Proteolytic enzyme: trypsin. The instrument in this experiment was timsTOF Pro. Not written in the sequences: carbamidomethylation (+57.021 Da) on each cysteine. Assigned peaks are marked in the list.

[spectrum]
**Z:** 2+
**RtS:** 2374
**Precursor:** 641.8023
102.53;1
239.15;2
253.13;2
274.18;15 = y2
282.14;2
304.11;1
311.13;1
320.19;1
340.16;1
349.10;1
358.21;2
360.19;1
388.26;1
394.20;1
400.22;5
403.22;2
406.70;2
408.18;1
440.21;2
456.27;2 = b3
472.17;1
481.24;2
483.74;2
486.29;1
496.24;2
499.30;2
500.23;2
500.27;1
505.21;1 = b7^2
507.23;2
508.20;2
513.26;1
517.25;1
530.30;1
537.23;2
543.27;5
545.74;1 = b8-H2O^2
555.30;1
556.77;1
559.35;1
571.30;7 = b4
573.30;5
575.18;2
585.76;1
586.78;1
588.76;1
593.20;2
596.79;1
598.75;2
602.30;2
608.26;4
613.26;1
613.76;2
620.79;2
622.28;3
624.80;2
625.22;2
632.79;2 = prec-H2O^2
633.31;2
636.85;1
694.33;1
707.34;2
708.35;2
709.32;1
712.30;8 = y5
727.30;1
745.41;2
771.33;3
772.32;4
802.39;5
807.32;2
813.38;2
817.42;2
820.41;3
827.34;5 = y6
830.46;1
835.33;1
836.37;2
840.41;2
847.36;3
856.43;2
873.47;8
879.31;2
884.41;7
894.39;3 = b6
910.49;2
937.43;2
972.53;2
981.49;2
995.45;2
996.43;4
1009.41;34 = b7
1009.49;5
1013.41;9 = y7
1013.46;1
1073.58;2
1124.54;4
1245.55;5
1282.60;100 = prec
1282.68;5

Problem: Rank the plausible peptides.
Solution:
* LRWDYCDVR	very likely

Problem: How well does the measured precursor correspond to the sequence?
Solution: Using the theoretical m/z of 641.8035, one obtains an error of -1.9 ppm.

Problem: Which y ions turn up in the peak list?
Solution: y2, y5, y6 and y7.

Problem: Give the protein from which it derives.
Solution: trypsin (LOC113080849, A0A6P6NJP3, Carassius auratus), residues 277 to 285; it is shared, with other genes numbering 1.

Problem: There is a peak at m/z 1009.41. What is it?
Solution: What appears at m/z 1009.41 is b7, namely the first 7 residues (LRWDYCD), charge 1+.